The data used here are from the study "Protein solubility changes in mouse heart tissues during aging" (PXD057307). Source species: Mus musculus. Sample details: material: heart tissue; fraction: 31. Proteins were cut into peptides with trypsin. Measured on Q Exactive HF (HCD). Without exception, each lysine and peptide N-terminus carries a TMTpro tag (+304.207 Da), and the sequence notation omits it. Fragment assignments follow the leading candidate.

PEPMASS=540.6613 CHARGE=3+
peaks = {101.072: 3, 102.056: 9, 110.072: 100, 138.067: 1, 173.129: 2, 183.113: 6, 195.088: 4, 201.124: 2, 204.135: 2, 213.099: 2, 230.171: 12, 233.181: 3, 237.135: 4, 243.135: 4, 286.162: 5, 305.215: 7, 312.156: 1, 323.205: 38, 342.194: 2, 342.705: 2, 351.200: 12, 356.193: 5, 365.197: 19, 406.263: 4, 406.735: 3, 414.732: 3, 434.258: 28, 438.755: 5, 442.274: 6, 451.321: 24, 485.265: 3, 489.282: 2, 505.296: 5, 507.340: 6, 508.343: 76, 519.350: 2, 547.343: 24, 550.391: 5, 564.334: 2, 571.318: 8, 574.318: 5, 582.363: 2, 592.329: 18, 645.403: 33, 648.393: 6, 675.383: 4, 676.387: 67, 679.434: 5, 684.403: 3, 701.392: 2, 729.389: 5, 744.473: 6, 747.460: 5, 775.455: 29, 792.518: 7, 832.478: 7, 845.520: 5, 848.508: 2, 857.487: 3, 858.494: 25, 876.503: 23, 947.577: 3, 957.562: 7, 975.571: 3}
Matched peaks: 451.321: y1 +K, 508.343: y2 +G, 645.403: y3 +H, 323.205: y3++, 744.473: y4 +V, 845.520: y5 +T, 434.258: b1 +E, 547.343: b2 +I, 676.387: b3 +E, 775.455: b4 +V, 876.503: b5 +T, 975.571: b6 +V, 858.494: b5-H2O, 957.562: b6-H2O, 406.263: a1, 519.350: a2, 648.393: a3, 747.460: a4, 848.508: a5, 947.577: a6, 173.129: internal-VT-CO, 183.113: internal-VT-H2O, 195.088: internal-HG, 201.124: internal-VT, 237.135: internal-VH, 243.135: internal-IE, 102.056: imm E, 110.072: imm H, 305.215: whole tag
ID: EIEVTVHGK - 0.99
Modified residues: only the fixed ones; Elemental formula: C60[13C]14H124N14[15N]4O21; Mass error: +5.0 ppm; Share of listed intensity explained: 76%; Bonds covered: 8 of 8; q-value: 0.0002; Precursor neutral mass: 1618.962 Da